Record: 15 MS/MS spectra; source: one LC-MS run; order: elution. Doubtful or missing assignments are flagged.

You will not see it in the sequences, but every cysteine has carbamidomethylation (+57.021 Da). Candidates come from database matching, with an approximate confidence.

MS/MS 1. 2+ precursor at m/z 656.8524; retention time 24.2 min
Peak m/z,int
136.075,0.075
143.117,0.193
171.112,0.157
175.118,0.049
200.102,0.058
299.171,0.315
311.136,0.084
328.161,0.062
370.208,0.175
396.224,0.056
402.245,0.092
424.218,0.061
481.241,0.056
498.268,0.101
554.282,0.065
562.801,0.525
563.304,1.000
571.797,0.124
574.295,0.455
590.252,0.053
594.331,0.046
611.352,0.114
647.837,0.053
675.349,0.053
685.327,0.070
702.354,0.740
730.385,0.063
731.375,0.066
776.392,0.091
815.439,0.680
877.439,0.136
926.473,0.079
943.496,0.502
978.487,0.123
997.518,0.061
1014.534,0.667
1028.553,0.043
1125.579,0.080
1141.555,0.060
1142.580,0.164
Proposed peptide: GIQAQIQGDQVR
Confidence: 99%
Other candidates: -
Ion assignments: 175.118 = y1, 402.245 = y3, 574.295 = y5, 702.354 = y6, 815.439 = y7, 943.496 = y8, 1014.534 = y9, 1142.580 = y10, 571.797 = y10 2+, 171.112 = b2, 299.171 = b3, 370.208 = b4, 498.268 = b5, 611.352 = b6, 685.327 = y6-NH3, 926.473 = y8-NH3, 562.801 = y10-H2O 2+, 481.241 = b5-NH3, 594.331 = b6-NH3, 143.117 = a2, 200.102 = int(QA), 328.161 = int(QAQ)

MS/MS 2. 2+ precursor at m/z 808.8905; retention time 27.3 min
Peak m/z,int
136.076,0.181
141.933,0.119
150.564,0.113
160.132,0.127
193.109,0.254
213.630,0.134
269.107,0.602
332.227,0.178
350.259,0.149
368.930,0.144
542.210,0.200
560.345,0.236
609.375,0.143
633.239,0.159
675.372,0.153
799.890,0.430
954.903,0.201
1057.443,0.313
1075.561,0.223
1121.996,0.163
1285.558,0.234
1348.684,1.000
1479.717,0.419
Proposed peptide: HMGTDWTIDIDGKK
Confidence: 90%
Other candidates: -
Ion assignments: 332.227 = y3, 560.345 = y5, 675.372 = y6, 1075.561 = y9, 1348.684 = y12, 1479.717 = y13, 269.107 = b2, 542.210 = b5, 1057.443 = b9, 1285.558 = b11, 799.890 = p-H2O 2+

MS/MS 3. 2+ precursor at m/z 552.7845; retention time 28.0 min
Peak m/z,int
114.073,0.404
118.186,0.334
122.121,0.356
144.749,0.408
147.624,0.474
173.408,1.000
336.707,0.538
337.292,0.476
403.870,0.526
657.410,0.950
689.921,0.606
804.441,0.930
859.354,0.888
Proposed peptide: NWM(+15.99)AQIAVR
Confidence: 90%
Other candidates: -
Ion assignments: 657.410 = y6, 804.441 = y7

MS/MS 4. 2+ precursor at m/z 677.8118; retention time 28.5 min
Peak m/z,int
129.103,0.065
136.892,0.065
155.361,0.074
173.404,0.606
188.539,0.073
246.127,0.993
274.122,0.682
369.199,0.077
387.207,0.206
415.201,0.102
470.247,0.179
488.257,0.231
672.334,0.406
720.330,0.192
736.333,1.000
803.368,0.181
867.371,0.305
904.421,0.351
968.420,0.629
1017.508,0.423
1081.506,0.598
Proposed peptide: CILTMPETM(+15.99)SR
Confidence: 85%
Other candidates: -
Ion assignments: 736.333 = y6, 867.371 = y7, 968.420 = y8, 1081.506 = y9, 274.122 = b2, 387.207 = b3, 488.257 = b4, 672.334 = y6-CH4SO, 904.421 = y8-CH4SO, 1017.508 = y9-CH4SO, 369.199 = b3-H2O, 470.247 = b4-H2O, 246.127 = a2

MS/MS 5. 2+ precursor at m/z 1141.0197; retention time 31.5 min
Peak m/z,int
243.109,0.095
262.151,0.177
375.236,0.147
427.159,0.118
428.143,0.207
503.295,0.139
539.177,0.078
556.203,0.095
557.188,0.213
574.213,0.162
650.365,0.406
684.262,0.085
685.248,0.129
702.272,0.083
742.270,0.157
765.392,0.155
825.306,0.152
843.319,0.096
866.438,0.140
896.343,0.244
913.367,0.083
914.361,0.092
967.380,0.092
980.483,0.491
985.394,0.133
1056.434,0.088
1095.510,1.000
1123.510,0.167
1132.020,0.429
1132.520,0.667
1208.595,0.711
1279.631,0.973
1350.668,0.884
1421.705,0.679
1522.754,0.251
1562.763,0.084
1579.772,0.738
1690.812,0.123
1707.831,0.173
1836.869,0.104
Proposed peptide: QNSDEQGTAAAIDNTDFQLSR
Confidence: 99%
Other candidates: -
Ion assignments: 262.151 = y2, 375.236 = y3, 503.295 = y4, 650.365 = y5, 765.392 = y6, 866.438 = y7, 980.483 = y8, 1095.510 = y9, 1208.595 = y10, 1279.631 = y11, 1350.668 = y12, 1421.705 = y13, 1522.754 = y14, 1579.772 = y15, 1707.831 = y16, 1836.869 = y17, 243.109 = b2, 574.213 = b5, 702.272 = b6, 1562.763 = y15-NH3, 1690.812 = y16-NH3, 427.159 = b4-H2O, 428.143 = b4-NH3, 556.203 = b5-H2O, 557.188 = b5-NH3, 684.262 = b6-H2O, 685.248 = b6-NH3, 742.270 = b7-NH3, 843.319 = b8-NH3, 913.367 = b9-H2O, 985.394 = b10-NH3, 1056.434 = b11-NH3, 1132.020 = p-H2O 2+, 1132.520 = p-H2O 2+ 13C

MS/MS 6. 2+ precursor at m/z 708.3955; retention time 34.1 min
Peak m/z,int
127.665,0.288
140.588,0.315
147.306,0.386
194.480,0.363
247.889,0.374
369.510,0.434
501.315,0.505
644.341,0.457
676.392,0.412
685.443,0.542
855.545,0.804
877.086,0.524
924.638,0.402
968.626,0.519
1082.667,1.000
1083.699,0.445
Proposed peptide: WM(+15.99)NLGLALPTRK
Confidence: 90%
Other candidates: -
Ion assignments: 501.315 = y4, 685.443 = y6, 855.545 = y8, 968.626 = y9, 1082.667 = y10, 676.392 = p-CH4SO 2+

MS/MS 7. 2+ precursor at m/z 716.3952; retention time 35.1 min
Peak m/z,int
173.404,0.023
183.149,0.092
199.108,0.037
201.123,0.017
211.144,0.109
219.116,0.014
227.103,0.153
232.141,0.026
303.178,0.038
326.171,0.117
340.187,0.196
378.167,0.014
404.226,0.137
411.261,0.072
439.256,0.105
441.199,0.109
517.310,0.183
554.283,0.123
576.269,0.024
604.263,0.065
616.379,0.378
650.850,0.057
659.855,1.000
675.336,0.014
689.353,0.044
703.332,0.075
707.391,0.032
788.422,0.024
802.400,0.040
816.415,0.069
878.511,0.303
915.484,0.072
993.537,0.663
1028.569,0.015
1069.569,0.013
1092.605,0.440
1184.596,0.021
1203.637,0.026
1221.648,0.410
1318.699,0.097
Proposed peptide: LPEVDYVVITAGR
Confidence: 99%
Other candidates: -
Ion assignments: 232.141 = y2, 303.178 = y3, 404.226 = y4, 517.310 = y5, 616.379 = y6, 878.511 = y8, 993.537 = y9, 1092.605 = y10, 1221.648 = y11, 1318.699 = y12, 659.855 = y12 2+, 211.144 = b2, 340.187 = b3, 439.256 = b4, 554.283 = b5, 816.415 = b7, 915.484 = b8, 1028.569 = b9, 1203.637 = y11-H2O, 650.850 = y12-H2O 2+, 183.149 = a2, 411.261 = a4, 788.422 = a7, 707.391 = p-H2O 2+, 199.108 = int(PE-CO), 227.103 = int(PE), 326.171 = int(PEV), 378.167 = int(VDY), 441.199 = int(PEVD), 604.263 = int(PEVDY), 703.332 = int(PEVDYV)

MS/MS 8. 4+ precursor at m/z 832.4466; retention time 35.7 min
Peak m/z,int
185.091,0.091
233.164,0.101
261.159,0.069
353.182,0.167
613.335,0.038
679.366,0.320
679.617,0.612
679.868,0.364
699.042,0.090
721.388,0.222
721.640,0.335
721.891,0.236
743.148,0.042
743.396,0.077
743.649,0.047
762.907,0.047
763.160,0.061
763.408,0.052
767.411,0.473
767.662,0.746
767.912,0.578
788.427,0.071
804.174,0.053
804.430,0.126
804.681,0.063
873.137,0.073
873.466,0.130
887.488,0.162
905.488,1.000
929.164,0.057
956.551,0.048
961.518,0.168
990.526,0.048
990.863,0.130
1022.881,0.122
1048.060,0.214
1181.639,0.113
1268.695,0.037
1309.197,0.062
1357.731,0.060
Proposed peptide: LFPSPAPPSAPAVPSHPTLGHGPTGPVSVLQTGR
Confidence: 90%
Other candidates: -
Ion assignments: 956.551 = y9, 1268.695 = y13, 788.427 = y16 2+, 887.488 = y18 2+, 1048.060 = y21 2+, 699.042 = y21 3+, 1181.639 = y24 2+, 1309.197 = y27 2+, 873.137 = y27 3+, 1357.731 = y28 2+, 905.488 = y28 3+, 929.164 = y29 3+, 990.526 = y31 3+, 743.148 = y31 4+, 1022.881 = y32 3+, 767.411 = y32 4+, 804.174 = y33 4+, 261.159 = b2, 613.335 = b6, 961.518 = b20 2+, 233.164 = a2, 353.182 = int(PSPA), 743.396 = y31 4+ 13C, 743.649 = y31 4+ 13C2, 767.662 = y32 4+ 13C, 767.912 = y32 4+ 13C2, 804.430 = y33 4+ 13C, 804.681 = y33 4+ 13C2, 873.466 = y27 3+ 13C, 990.863 = y31 3+ 13C

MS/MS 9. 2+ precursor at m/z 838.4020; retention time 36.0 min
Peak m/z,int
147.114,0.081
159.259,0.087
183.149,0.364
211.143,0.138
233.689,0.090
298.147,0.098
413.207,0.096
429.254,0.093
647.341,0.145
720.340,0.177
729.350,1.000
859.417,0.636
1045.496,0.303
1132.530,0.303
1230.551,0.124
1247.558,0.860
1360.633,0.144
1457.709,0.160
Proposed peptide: SEVMEVQEPFAPGQK
Confidence: 85%
Other candidates: -
Ion assignments: 147.114 = y1, 429.254 = y4, 647.341 = y6, 1360.633 = y12, 1247.558 = b11, 1230.551 = b11-NH3

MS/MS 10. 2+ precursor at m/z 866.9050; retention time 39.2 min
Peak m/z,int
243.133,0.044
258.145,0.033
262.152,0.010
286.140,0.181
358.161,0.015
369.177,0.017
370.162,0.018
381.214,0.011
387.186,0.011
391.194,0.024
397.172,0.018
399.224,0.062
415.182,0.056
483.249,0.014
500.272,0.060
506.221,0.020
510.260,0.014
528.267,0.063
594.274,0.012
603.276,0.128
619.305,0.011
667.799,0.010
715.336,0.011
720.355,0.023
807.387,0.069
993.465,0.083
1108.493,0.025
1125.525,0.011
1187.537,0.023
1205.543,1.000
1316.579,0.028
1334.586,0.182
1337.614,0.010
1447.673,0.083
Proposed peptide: DGILEPDWSTLDESR
Confidence: 99%
Other candidates: -
Ion assignments: 262.152 = y2, 391.194 = y3, 506.221 = y4, 619.305 = y5, 720.355 = y6, 807.387 = y7, 993.465 = y8, 1108.493 = y9, 1205.543 = y10, 603.276 = y10 2+, 1334.586 = y11, 667.799 = y11 2+, 1447.673 = y12, 286.140 = b3, 399.224 = b4, 528.267 = b5, 1187.537 = y10-H2O, 594.274 = y10-H2O 2+, 1316.579 = y11-H2O, 715.336 = y12-H2O 2+, 381.214 = b4-H2O, 510.260 = b5-H2O, 258.145 = a3, 500.272 = a5, 243.133 = int(LE), 358.161 = int(LDE)

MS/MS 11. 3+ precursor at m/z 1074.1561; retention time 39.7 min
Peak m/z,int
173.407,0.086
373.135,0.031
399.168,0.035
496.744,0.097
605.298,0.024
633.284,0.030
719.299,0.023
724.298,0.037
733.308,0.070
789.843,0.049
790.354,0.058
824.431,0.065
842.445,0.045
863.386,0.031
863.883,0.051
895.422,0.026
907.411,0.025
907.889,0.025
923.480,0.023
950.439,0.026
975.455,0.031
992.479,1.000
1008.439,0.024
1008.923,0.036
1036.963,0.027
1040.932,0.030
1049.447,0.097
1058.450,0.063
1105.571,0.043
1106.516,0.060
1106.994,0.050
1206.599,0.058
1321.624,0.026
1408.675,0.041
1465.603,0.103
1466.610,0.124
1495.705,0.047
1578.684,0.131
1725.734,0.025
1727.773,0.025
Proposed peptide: DPWFEM(+15.99)GDRDTVIFSSDTIPGNESAVYR
Confidence: 90%
Other candidates: -
Ion assignments: 895.422 = y8, 992.479 = y9, 496.744 = y9 2+, 1105.571 = y10, 1206.599 = y11, 1321.624 = y12, 1408.675 = y13, 1495.705 = y14, 399.168 = b3, 1465.603 = b12, 733.308 = b12 2+, 1578.684 = b13, 789.843 = b13 2+, 1725.734 = b14, 863.386 = b14 2+, 1058.450 = b18 2+, 975.455 = y9-NH3, 724.298 = b12-H2O 2+, 1049.447 = b18-H2O 2+, 863.883 = b14 2+ 13C, 1466.610 = b12 13C

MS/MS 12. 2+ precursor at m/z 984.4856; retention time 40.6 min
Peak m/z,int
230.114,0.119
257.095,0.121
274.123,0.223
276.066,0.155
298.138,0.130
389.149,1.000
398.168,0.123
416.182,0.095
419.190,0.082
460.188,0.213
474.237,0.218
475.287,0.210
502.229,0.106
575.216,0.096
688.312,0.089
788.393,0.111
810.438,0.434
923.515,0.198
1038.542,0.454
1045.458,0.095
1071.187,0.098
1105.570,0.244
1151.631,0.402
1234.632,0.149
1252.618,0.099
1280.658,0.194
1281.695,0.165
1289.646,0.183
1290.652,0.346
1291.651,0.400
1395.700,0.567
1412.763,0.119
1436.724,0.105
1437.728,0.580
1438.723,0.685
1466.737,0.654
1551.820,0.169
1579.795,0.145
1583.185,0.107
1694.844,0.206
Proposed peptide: LCDIADELDISTFTVQK
Confidence: 99%
Other candidates: -
Ion assignments: 475.287 = y4, 810.438 = y7, 923.515 = y8, 1038.542 = y9, 1151.631 = y10, 1280.658 = y11, 1395.700 = y12, 1466.737 = y13, 1579.795 = y14, 1694.844 = y15, 274.123 = b2, 389.149 = b3, 502.229 = b4, 1045.458 = b9, 474.237 = a4, 276.066 = int(CD), 460.188 = int(CDIA)

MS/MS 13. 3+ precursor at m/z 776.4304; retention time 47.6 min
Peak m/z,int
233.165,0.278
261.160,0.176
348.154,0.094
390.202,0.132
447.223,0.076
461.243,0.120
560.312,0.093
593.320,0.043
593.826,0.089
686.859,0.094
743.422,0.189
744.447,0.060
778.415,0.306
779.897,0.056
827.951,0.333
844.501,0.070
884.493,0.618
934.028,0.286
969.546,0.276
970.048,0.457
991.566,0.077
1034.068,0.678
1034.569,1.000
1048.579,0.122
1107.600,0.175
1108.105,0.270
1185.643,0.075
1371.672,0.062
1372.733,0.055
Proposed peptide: IFEAVLVALADHGFTPTAIVSR
Confidence: 99%
Other candidates: -
Ion assignments: 844.501 = y8, 991.566 = y9, 1048.579 = y10, 1185.643 = y11, 593.320 = y11 2+, 778.415 = y15 2+, 827.951 = y16 2+, 884.493 = y17 2+, 934.028 = y18 2+, 969.546 = y19 2+, 1034.068 = y20 2+, 1107.600 = y21 2+, 261.160 = b2, 390.202 = b3, 461.243 = b4, 560.312 = b5, 233.165 = a2, 348.154 = int(FEA), 447.223 = int(FEAV), 970.048 = y19 2+ 13C, 1034.569 = y20 2+ 13C, 1108.105 = y21 2+ 13C

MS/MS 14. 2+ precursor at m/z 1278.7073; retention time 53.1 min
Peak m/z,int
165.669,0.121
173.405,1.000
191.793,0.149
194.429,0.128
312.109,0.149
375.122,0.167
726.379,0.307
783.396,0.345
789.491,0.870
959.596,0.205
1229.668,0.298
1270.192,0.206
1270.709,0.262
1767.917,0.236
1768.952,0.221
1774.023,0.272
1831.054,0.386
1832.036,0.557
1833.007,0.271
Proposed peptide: VPGSSANLGPGFDTLALAVPLFLTAK
Confidence: 60%
Other candidates: -
Ion assignments: 789.491 = y7, 959.596 = y9, 1774.023 = y17, 1831.054 = y18, 726.379 = b8, 783.396 = b9, 1767.917 = b19, 1270.192 = p-NH3 2+

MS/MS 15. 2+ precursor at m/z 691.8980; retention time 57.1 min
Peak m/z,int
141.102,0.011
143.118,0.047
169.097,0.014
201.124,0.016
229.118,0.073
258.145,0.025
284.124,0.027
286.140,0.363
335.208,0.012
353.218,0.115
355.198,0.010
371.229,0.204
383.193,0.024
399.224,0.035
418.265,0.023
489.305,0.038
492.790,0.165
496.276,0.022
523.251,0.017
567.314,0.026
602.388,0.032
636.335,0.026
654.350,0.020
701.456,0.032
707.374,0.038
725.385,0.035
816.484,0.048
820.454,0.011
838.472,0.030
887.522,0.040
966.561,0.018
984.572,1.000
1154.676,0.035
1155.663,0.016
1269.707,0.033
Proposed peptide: IDGIPADVLASALK
Confidence: 99%
Other candidates: -
Ion assignments: 418.265 = y4, 489.305 = y5, 602.388 = y6, 701.456 = y7, 816.484 = y8, 887.522 = y9, 984.572 = y10, 492.790 = y10 2+, 1154.676 = y12, 1269.707 = y13, 229.118 = b2, 286.140 = b3, 399.224 = b4, 496.276 = b5, 567.314 = b6, 966.561 = y10-H2O, 201.124 = a2, 258.145 = a3, 371.229 = a4, 141.102 = int(PA-CO), 169.097 = int(PA), 284.124 = int(PAD), 383.193 = int(DGIP)

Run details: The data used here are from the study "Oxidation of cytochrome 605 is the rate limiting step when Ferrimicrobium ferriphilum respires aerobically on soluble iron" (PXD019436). Sample species: Ferrimicrobium acidiphilum DSM 19497. Conditions of this sample: strain: DSM 19497; material: cells. Peptides were generated by digestion with trypsin. The mass spectrometer used was Orbitrap Fusion, with HCD as the fragmentation method.